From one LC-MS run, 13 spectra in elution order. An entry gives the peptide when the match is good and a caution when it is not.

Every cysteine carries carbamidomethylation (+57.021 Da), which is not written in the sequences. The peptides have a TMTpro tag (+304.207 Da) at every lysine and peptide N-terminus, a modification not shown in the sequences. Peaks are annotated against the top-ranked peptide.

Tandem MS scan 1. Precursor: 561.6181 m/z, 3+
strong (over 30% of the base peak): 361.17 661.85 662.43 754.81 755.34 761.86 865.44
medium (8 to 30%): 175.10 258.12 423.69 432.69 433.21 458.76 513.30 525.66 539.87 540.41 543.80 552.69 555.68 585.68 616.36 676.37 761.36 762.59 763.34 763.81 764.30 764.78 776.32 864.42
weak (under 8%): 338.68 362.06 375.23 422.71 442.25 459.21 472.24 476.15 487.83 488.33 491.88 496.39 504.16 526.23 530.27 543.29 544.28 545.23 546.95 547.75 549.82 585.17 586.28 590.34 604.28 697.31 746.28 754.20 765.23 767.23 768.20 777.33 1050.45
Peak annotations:
y1 +R 175.10
y3 +AD 361.17
y4 +D 476.15
y6 +YQ 767.23
y9 +PGE 1050.45
y9^2 525.66
b6^2 458.76
b7^2 +Y 540.41
b9^2 +QD 661.85
b10^2 +A 697.31
b11^2 +D 754.81
y5-18 586.28
b2-18 544.28
b3-17 616.36
a1 433.21
p-18^3 555.68
y3+i 362.06
y6+i 768.20
Top candidate: RTAPGEYQDADR
Estimated probability: 0.99
Calculated monoisotopic mass: 1681.8345 Da; Species: Streptomyces formicae

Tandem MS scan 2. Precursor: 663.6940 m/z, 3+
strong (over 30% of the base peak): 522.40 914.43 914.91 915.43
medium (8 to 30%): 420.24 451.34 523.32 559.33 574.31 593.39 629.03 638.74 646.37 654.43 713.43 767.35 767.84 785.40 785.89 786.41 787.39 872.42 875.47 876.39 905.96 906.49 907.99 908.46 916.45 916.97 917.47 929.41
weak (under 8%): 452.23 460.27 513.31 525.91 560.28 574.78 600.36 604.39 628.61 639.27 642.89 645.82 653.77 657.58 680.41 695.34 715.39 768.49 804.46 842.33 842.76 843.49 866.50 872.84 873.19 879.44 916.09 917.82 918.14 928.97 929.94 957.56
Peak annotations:
y5 513.31
y6 +S 600.36
y7 +L 713.43
y8 +E 842.33
y9 +D 957.56
y15^2 785.40
b1 +D 420.24
b3 +LA 604.39
b8^2 574.31
b9^2 +E 638.74
b12^2 +LSG 767.35
b14^2 +PL 872.42
b15^2 +A 907.99
Top candidate: DLASANRDELSGPLAR
Estimated probability: 0.99
Calculated monoisotopic mass: 1988.0612 Da; Species: Streptomyces formicae

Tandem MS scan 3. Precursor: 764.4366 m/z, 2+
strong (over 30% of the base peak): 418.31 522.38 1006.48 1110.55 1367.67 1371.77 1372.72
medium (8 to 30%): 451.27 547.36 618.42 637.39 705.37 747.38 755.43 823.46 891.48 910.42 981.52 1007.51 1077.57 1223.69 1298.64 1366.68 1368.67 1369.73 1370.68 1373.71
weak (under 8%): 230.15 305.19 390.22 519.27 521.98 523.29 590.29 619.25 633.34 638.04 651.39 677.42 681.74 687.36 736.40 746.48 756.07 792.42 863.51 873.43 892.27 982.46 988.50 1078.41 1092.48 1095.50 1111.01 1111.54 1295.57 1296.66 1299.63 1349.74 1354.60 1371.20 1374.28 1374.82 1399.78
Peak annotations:
y1 +K 451.27
y2 +A 522.38
y3 +D 637.39
y4 +W 823.46
y5 +S 910.42
y6 +A 981.52
y7 +E 1110.55
b1 +I 418.31
b2 +E 547.36
b3 +A 618.42
b4 +S 705.37
b5 +W 891.48
b6 +D 1006.48
b7 +A 1077.57
y7-18 1092.48
b4-18 687.36
b5-18 873.43
b6-18 988.50
a1 390.22
a2 519.27
a3 590.29
a5 863.51
p-18^2 755.43
y2+i 523.29
b3+i 619.25
y6+i 982.46
b6+i 1007.51
b7+i 1078.41
Top candidate: IEASWDAK
Estimated probability: 0.99
Calculated monoisotopic mass: 1526.8590 Da; Species: Streptomyces formicae

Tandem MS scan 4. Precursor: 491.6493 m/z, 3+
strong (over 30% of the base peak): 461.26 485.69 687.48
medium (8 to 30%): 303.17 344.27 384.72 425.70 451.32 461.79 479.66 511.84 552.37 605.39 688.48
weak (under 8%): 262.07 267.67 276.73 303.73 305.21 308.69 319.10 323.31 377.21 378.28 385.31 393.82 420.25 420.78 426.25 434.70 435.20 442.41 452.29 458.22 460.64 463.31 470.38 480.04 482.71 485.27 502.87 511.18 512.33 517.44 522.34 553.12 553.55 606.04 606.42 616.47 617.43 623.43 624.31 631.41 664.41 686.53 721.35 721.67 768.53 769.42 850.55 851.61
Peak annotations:
y1 +K 451.32
y2 +T 552.37
y3 +A 623.43
y4^2 +Y 393.82
b2 +VL 517.44
b3 +V 616.47
b4 +A 687.48
b4^2 344.27
b5 +Y 850.55
b5^2 425.70
b6^2 +A 461.26
b7^2 +T 511.84
y3-18 605.39
y4-18^2 384.72
p-18^3 485.69
b3+i 617.43
y3+i 624.31
b4+i 688.48
b5+i 851.61
Top candidate: VLVAYATK
Estimated probability: 0.99
Calculated monoisotopic mass: 1471.9259 Da; Species: Streptomyces formicae

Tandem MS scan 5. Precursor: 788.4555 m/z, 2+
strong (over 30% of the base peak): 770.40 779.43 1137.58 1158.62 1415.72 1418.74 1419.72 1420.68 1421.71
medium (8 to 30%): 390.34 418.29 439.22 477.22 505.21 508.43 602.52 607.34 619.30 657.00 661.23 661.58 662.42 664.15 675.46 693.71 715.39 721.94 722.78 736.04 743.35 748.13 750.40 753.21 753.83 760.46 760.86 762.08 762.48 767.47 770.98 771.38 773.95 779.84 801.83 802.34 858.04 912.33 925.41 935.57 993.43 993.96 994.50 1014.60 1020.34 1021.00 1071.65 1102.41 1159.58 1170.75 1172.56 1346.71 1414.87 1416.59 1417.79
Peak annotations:
y5 505.21
y10 1014.60
y12 +GS 1158.62
b1 +I 418.29
b4 +GSG 619.30
b8 1071.65
b9 +V 1170.75
a1 390.34
p-18^2 779.43
y12+i 1159.58
Top candidate: IGSGPLLEVSGSR
Estimated probability: 0.90
Calculated monoisotopic mass: 1574.8953 Da; Species: Streptomyces formicae

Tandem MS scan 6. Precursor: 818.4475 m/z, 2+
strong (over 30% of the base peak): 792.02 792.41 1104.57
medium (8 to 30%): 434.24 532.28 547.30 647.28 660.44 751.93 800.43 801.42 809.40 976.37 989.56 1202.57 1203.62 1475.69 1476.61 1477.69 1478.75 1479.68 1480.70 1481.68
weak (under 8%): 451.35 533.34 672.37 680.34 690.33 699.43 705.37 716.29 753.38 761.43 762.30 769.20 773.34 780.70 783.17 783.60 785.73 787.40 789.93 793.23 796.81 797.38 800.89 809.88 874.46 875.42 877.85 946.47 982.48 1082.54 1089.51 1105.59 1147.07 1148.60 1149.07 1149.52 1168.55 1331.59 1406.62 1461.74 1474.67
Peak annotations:
y5 532.28
y6 +D 647.28
y8 +LD 875.42
y9 +T 976.37
y10 +I 1089.51
y11 +L 1202.57
b1 +E 434.24
b2 +L 547.30
b3 +I 660.44
b4 +T 761.43
b5 +L 874.46
b6 +D 989.56
b7 +D 1104.57
b11 1461.74
p-18^2 809.40
y5+i 533.34
b7+i 1105.59
Top candidate: ELITLDDVSNGR
Estimated probability: 0.99
Calculated monoisotopic mass: 1634.8800 Da; Species: Streptomyces formicae

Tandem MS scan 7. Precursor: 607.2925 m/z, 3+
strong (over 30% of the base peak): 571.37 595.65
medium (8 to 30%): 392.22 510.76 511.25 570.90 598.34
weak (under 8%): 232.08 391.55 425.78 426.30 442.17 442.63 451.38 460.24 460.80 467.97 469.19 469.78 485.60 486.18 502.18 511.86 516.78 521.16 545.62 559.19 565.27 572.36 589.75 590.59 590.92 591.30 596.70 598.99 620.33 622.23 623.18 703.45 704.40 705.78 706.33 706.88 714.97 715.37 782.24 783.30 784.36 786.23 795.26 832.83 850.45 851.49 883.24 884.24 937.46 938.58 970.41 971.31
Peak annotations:
y3 +CGR 392.22
y4 +E 521.16
y5 +T 622.23
y6 +C 782.24
y7 +T 883.24
y7^2 442.17
y8^2 +S 485.60
b4 703.45
b5 +F 850.45
b6 +S 937.46
b3-17 571.37
b7-18^2 510.76
b3-17+i 572.36
y5+i 623.18
b4+i 704.40
y6+i 783.30
y7+i 884.24
Top candidate: GLLDFSTCTECGR
Estimated probability: 0.60
Other candidates: GILDFSTCTECGR - 0.30
The sequence fits with Ile and with Leu.

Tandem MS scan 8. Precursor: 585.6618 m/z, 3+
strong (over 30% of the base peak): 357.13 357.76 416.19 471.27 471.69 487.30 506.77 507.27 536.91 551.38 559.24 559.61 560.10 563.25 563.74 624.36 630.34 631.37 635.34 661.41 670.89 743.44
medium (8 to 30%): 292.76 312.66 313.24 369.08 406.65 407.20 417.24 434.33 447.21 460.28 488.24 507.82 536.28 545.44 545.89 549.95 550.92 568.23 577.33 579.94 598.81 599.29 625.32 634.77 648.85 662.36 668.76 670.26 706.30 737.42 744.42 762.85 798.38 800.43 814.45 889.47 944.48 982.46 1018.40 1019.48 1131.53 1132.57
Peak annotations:
y4 416.19
y5 +A 487.30
y6 +H 624.36
y6^2 312.66
y7 +L 737.42
y7^2 369.08
y13^2 668.76
b4 661.41
b6 +ID 889.47
b7 +E 1018.40
b8 +L 1131.53
b9^2 +H 635.34
b10^2 +A 670.26
b11^2 +A 706.30
b12^2 +L 762.85
p-18^3 579.94
y6+i 625.32
Top candidate: DLAGIDELHAALGR
Estimated probability: 0.99
Calculated monoisotopic mass: 1753.9647 Da; Species: Streptomyces formicae

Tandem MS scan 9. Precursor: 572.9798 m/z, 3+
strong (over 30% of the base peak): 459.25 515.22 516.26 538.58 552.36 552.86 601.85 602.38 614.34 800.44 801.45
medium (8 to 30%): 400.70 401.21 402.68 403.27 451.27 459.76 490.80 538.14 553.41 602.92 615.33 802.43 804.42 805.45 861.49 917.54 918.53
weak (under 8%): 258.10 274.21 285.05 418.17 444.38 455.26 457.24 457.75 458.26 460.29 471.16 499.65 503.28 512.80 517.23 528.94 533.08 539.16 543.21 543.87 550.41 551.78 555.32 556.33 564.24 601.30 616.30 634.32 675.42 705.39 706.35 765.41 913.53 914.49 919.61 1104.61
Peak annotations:
y4 418.17
y5 +P 515.22
y5^2 258.10
y6 +V 614.34
y7 +W 800.44
y7^2 400.70
y8 +L 913.53
y8^2 457.24
y10^2 +DV 564.24
b4 705.39
b5 +V 804.42
b6 +L 917.54
b6^2 459.25
b7^2 +W 552.36
b8^2 +V 601.85
y5+i 516.26
y6+i 615.33
b5+i 805.45
b6+i 918.53
Top candidate: EVGDVLWVPGGER
Estimated probability: 0.99
Calculated monoisotopic mass: 1715.9167 Da

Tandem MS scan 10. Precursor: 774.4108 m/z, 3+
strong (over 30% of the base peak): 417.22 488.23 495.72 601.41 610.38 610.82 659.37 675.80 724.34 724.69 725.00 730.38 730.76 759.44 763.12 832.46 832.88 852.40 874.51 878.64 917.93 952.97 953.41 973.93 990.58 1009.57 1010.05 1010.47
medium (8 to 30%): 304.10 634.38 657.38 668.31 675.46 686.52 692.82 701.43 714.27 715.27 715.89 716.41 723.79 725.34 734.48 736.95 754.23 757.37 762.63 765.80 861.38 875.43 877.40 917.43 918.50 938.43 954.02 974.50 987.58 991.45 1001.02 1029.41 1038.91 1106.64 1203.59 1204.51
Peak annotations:
y2 +ER 304.10
y3 +I 417.22
y4 +A 488.23
y5 +L 601.41
y7 +TG 759.44
y8 +D 874.51
y9 +I 987.58
y11 +TD 1203.59
b3 +ESI 634.38
b6 +DAG 877.40
b7 +L 990.58
b9^2 +QT 610.38
b10^2 +D 668.31
b11^2 +I 724.34
b13^2 +DT 832.88
b15^2 +GL 917.93
b16^2 +A 953.41
b17^2 +I 1009.57
y12-18^2 657.38
y8+i 875.43
b7+i 991.45
y11+i 1204.51
Top candidate: ESIDAGLQTDIDTGLAIER
Estimated probability: 0.99
Calculated monoisotopic mass: 2320.2083 Da; Species: Streptomyces formicae

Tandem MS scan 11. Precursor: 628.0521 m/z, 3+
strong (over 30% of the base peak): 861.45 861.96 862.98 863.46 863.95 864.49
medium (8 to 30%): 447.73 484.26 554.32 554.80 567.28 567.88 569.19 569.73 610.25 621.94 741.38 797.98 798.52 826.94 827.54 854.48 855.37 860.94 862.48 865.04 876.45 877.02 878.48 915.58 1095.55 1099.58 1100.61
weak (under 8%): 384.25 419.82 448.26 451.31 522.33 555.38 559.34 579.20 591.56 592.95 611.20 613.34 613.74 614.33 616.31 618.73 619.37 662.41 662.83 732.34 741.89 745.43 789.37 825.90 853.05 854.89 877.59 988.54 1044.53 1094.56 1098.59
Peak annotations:
y5 559.34
y6 +W 745.43
y8 +GL 915.58
y9 +E 1044.53
b2^2 +TK 419.82
b3^2 +E 484.26
b5^2 +GL 569.19
b6^2 +W 662.41
b8^2 +SA 741.38
b9^2 +L 797.98
b10^2 +L 854.48
y3-17 384.25
Top candidate: TKEGLWSALLR
Estimated probability: 0.90
Calculated monoisotopic mass: 1881.1333 Da

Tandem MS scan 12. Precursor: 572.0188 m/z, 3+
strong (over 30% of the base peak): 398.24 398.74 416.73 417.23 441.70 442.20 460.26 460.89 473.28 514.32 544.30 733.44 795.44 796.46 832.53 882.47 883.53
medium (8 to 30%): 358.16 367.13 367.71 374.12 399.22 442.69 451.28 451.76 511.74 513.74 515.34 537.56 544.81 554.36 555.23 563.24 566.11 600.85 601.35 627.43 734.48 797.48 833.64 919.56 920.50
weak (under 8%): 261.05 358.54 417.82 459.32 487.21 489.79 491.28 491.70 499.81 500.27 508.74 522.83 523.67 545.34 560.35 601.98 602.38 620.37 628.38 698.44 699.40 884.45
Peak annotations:
y3 +ELR 417.23
y4 +P 514.32
y5 +L 627.43
y6 +A 698.44
y7 +P 795.44
y7^2 398.24
y8 +S 882.47
y8^2 442.20
b3 +TLT 620.37
b4 +L 733.44
b5 +V 832.53
b6 +S 919.56
b6^2 460.26
b7^2 +P 508.74
b8^2 +A 544.30
b9^2 +L 601.35
b6-18^2 451.28
b7-18^2 499.81
p-18^3 566.11
b5+i 833.64
Top candidate: TLTLVSPALPELR
Estimated probability: 0.99
Calculated monoisotopic mass: 1713.0361 Da; Species: Streptomyces formicae

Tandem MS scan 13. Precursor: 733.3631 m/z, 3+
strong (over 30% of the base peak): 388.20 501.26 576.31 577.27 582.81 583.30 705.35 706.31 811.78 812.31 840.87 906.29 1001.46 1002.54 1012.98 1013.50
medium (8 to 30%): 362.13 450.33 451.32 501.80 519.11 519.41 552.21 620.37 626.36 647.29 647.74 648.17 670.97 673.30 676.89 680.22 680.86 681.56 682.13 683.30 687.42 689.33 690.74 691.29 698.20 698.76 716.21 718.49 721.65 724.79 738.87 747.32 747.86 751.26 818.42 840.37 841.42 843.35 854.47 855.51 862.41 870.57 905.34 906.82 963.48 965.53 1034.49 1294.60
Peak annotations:
y3 +NVR 388.20
y4 +M 519.41
y5 +G 576.31
y6 +E 705.35
y7 +L 818.42
y9 +ES 1034.49
y11^2 +FY 673.30
b3 +SYA 626.36
b5 +LD 854.47
b6 +F 1001.46
b7^2 +Y 582.81
b8^2 +E 647.29
b10^2 +SL 747.32
b11^2 +E 812.31
b12^2 +G 840.87
b13^2 +M 906.29
b15^2 +NV 1012.98
y4-18 501.26
y5+i 577.27
y6+i 706.31
b5+i 855.51
b6+i 1002.54
Top candidate: SYALDFYESLEGMNVR
Estimated probability: 0.99
Calculated monoisotopic mass: 2197.0686 Da; Species: Streptomyces formicae

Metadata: Material from Streptomyces formicae was analysed. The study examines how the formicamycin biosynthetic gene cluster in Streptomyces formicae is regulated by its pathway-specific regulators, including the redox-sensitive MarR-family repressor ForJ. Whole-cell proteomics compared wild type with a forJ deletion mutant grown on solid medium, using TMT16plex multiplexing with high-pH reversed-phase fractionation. The sample: material: whole-cell biomass; medium: SFM agar; time: 5 days growth. Digestion of the proteins employed trypsin. The instrument was Orbitrap Eclipse, and the fragmentation method was CID. Fragments were measured at unit resolution, so match them within 0.5 m/z.